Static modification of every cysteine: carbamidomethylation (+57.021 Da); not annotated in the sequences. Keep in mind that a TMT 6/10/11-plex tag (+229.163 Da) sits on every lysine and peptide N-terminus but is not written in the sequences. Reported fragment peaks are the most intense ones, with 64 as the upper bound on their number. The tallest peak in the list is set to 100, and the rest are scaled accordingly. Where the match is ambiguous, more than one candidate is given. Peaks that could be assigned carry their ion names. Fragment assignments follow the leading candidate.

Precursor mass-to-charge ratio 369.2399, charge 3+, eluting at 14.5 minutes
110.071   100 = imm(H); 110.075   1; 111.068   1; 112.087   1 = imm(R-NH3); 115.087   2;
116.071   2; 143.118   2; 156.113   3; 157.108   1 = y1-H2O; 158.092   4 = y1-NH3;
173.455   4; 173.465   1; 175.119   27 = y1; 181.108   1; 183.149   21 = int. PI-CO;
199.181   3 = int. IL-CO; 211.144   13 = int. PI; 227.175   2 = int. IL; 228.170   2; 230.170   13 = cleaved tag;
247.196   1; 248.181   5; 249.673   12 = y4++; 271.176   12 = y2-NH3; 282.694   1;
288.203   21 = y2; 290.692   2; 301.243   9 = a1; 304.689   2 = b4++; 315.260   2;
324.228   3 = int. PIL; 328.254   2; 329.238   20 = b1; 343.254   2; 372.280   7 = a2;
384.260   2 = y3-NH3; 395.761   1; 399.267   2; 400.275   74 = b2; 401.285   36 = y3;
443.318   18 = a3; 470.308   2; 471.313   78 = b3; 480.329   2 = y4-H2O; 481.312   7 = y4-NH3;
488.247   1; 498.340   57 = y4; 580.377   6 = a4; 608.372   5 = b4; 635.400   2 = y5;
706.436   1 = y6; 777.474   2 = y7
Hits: {"VAAHPILR": 0.99}
Modifications: only the fixed ones
Calculated mass: 1104.6971 Da
Share of listed intensity explained: 93%
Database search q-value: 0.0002
Taxon: Homo sapiens
Residues the ladder does not order: none

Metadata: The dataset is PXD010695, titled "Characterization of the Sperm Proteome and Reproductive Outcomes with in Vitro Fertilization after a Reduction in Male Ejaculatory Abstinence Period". In terms of species, the sample is from Homo sapiens. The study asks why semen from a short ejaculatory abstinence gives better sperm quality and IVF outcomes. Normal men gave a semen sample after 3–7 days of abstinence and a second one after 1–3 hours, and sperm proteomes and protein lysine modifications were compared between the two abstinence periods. Sample details: material: sperm from semen; clinical group: normal. Proteins were digested with trypsin. The peptide ions were fragmented by HCD; the mass spectrometer was Orbitrap Fusion.